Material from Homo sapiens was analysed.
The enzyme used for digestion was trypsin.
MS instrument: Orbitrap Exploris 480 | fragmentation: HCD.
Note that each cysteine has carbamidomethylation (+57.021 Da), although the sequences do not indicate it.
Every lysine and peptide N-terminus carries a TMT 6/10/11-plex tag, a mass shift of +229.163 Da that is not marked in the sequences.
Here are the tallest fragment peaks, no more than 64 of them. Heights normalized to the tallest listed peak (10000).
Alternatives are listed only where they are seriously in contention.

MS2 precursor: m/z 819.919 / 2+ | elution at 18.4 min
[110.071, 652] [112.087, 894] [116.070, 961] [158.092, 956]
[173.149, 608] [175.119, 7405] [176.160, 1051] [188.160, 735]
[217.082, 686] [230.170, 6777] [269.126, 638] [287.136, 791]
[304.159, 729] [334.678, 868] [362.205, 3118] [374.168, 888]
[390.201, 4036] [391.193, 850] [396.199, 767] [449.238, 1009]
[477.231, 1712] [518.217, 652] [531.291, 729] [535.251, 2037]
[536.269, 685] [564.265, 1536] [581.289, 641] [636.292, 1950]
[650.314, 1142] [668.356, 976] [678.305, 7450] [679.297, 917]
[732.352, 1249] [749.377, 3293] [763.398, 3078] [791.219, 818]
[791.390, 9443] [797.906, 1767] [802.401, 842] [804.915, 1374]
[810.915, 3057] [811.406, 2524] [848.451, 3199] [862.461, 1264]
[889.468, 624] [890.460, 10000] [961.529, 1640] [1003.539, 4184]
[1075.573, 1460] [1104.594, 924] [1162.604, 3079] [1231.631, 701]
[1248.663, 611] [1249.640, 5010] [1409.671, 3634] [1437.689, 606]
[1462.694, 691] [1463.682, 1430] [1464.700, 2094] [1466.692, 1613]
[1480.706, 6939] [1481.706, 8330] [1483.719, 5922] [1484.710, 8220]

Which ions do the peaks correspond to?
  175.12 y1
  304.16 y2
  391.19 y3
  535.25 y5
  636.29 y6
  749.38 y7
  848.45 y8
  961.53 y9
  1075.57 y10
  1162.60 y11
  1249.64 y12
  390.20 b1
  477.23 b2
  564.27 b3
  678.31 b4
  791.39 b5
  890.46 b6
  1003.54 b7
  1104.59 b8
  1248.66 b10
  1464.70 b12
  158.09 y1-NH3
  287.14 y2-NH3
  374.17 y3-NH3
  518.22 y5-NH3
  732.35 y7-NH3
  1231.63 b10-NH3
  362.21 a1
  449.24 a2
  536.27 a3
  650.31 a4
  763.40 a5
  862.46 a6
  810.92 prec-H2O(2+)
  811.41 prec-NH3(2+)
  217.08 internal-SE
  112.09 imm. R-NH3
  230.17 tag ion

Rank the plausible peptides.
* CSSNLVLTGSSER (very strong, 99%)